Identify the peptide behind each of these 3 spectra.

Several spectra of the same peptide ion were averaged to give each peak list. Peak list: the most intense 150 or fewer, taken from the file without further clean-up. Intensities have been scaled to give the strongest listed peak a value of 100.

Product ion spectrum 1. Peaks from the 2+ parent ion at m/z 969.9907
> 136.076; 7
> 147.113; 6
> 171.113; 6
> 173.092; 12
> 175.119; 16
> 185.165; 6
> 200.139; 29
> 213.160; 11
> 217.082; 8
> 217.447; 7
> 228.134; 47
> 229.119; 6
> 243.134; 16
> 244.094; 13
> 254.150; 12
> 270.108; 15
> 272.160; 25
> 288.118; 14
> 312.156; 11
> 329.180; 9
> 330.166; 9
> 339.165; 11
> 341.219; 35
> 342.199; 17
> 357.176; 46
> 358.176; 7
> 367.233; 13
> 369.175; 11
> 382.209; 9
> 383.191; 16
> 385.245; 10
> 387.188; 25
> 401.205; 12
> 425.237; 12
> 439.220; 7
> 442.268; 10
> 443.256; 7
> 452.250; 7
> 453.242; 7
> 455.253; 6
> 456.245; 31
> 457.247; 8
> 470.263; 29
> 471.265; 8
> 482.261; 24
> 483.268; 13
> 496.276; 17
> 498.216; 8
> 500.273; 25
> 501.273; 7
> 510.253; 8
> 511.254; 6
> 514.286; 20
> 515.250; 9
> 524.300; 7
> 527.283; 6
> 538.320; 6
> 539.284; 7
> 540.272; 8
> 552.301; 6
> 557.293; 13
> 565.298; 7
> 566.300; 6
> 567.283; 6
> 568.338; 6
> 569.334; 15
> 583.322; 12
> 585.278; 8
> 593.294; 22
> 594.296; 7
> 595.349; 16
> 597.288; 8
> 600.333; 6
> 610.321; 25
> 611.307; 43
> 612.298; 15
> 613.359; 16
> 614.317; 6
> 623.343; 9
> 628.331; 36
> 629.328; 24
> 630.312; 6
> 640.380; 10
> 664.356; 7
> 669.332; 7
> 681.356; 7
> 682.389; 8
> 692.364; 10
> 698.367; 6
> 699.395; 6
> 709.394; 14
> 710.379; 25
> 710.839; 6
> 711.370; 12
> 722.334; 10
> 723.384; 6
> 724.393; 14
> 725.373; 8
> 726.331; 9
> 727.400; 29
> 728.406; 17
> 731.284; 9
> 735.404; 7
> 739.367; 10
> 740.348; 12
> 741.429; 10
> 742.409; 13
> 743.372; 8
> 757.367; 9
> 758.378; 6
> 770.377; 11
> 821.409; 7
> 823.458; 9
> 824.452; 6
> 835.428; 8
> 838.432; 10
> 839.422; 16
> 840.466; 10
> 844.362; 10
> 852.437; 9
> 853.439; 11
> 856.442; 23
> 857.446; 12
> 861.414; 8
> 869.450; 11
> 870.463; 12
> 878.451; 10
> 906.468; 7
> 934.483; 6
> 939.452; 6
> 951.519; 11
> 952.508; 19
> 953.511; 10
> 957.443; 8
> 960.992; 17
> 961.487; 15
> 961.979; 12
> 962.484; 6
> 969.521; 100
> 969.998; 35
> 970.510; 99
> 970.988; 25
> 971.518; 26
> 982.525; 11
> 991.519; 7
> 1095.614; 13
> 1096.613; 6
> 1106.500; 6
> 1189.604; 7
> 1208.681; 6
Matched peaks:
147.113 → y1
200.139 → y2-H2O
329.180 → y3-NH3
612.298 → y5
669.332 → y6
731.284 → b6
770.377 → y7
844.362 → b7
861.414 → b15++
869.450 → y8
939.452 → b8-H2O
957.443 → b8
960.992 → prec-H2O++
961.487 → prec-H2O++ isotope
961.979 → prec-H2O++ 2nd isotope
962.484 → prec-H2O++ 3rd isotope
969.998 → prec++
982.525 → y9
1095.614 → y10
1096.613 → y10 isotope
1208.681 → y11
Rank 1: EMGFEHLLLVTGEHQAK, probability 0.90
PTMs: none | Molecular formula: C86H135N23O26S | Calculated mass: 1937.9669 Da | Share of listed intensity explained: 12% | Bonds covered: 9 of 16 | Protein's organism: Escherichia coli

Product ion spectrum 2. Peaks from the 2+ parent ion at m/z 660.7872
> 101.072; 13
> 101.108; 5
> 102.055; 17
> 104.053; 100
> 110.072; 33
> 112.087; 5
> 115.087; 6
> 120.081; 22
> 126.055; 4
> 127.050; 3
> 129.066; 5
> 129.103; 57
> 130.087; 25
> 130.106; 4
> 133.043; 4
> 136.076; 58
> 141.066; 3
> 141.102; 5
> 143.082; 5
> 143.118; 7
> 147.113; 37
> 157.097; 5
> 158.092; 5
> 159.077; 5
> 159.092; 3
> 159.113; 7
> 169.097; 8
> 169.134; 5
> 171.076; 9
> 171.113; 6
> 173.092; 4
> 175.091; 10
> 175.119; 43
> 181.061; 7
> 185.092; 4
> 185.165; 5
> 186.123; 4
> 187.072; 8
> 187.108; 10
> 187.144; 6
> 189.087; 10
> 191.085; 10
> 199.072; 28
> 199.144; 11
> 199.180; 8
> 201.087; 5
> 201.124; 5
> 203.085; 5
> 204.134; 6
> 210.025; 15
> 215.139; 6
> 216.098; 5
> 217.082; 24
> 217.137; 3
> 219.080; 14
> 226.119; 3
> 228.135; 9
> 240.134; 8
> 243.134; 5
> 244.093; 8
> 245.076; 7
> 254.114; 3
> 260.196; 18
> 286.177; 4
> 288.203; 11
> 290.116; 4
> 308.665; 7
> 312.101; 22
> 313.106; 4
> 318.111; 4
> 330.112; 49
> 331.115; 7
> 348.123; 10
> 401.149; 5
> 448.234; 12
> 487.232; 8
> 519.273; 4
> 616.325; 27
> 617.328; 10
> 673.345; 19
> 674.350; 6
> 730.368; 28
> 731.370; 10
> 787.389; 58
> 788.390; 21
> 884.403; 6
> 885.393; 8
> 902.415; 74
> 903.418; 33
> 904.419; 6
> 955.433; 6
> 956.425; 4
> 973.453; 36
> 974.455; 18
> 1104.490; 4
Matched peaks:
102.055 → a1
104.053 → M immonium
112.087 → R-NH3 immonium
133.043 → C(cam) immonium
141.102 → internal PA-CO
158.092 → y1-NH3
159.077 → internal AN(deam)-CO
169.097 → internal PA
175.091 → internal MA-CO
175.119 → y1
187.072 → internal AN(deam)
189.087 → a2
191.085 → internal SM-CO
199.072 → b2-H2O
203.085 → internal MA
217.082 → b2
219.080 → internal SM
226.119 → internal GPA
244.093 → internal AN(deam)G
288.203 → y2
290.116 → internal SMA
318.111 → internal MAN(deam)
330.112 → b3-H2O
331.115 → b3-H2O isotope
348.123 → b3
401.149 → b4-H2O
448.234 → y3
487.232 → y10++
519.273 → y4
616.325 → y5
617.328 → y5 isotope
673.345 → y6
674.350 → y6 isotope
730.368 → y7
731.370 → y7 isotope
787.389 → y8
788.390 → y8 isotope
885.393 → y9-NH3
902.415 → y9
903.418 → y9 isotope
904.419 → y9 2nd isotope
973.453 → y10
974.455 → y10 isotope
1104.490 → y11
Rank 1: ESMAN(deam)GGGPAC(cam)LR, probability 0.99
PTMs: deamidation on N5 and carbamidomethylation on C11 | Molecular formula: C51H85N17O20S2 | Calculated mass: 1319.5598 Da | Share of listed intensity explained: 60% | Bonds covered: 11 of 12 | Protein's organism: Escherichia coli

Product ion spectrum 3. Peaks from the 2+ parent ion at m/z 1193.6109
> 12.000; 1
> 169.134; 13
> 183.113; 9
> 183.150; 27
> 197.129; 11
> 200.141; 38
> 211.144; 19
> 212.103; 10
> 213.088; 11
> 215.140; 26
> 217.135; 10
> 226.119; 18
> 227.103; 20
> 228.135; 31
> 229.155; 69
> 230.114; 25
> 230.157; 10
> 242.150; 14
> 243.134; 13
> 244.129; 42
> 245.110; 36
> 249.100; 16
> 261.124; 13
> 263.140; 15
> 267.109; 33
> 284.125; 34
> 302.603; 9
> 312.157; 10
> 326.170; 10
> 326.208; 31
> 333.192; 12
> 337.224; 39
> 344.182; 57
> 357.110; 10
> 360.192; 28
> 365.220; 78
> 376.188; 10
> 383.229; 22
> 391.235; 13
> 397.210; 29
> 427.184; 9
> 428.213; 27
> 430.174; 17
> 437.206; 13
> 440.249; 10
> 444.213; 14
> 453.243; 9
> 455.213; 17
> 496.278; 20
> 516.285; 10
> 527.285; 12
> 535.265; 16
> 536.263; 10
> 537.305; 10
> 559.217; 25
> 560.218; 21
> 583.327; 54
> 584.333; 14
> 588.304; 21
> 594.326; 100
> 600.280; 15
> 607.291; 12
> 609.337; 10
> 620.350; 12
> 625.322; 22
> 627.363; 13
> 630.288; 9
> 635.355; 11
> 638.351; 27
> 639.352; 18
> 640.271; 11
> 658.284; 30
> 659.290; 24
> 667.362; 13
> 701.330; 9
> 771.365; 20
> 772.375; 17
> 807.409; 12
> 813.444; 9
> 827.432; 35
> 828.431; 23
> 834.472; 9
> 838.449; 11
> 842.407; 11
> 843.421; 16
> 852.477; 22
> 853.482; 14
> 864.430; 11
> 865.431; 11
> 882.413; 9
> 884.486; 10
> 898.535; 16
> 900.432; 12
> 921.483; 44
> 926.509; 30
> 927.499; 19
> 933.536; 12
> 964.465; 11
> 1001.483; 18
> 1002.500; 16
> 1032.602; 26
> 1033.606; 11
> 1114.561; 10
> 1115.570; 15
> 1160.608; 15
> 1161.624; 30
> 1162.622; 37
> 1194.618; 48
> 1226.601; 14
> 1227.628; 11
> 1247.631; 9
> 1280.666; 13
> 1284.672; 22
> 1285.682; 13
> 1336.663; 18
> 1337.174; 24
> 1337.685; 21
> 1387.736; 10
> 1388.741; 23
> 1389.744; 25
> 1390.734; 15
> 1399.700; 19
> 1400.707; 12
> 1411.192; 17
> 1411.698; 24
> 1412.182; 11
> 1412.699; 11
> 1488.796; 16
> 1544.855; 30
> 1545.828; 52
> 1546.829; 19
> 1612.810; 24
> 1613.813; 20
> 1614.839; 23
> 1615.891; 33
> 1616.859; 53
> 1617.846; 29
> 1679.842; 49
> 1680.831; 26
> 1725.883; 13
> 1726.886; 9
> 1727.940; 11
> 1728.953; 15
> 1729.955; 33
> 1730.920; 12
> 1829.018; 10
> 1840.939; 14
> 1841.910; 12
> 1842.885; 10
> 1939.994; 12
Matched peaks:
249.100 → b2-H2O
267.109 → b2
430.174 → b3
559.217 → b4
630.288 → a5
640.271 → b5-H2O
658.284 → b5
659.290 → b5 isotope
771.365 → b6
772.375 → b6 isotope
842.407 → b7
1160.608 → y10
1226.601 → b11
1388.741 → y12
1389.744 → y12 isotope
1390.734 → y12 2nd isotope
1544.855 → y14
1615.891 → y15
1728.953 → y16
1939.994 → y18-NH3
Rank 1: EHYEVIAGVN(deam)IPMLVETLMAR, probability 0.90
PTMs: deamidation on N10 | Molecular formula: C106H172N26O32S2 | Calculated mass: 2385.2072 Da | Share of listed intensity explained: 13% | Bonds covered: 8 of 20 | Protein's organism: Escherichia coli

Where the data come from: Material from Escherichia coli was analysed. Ion dissociation was performed by HCD.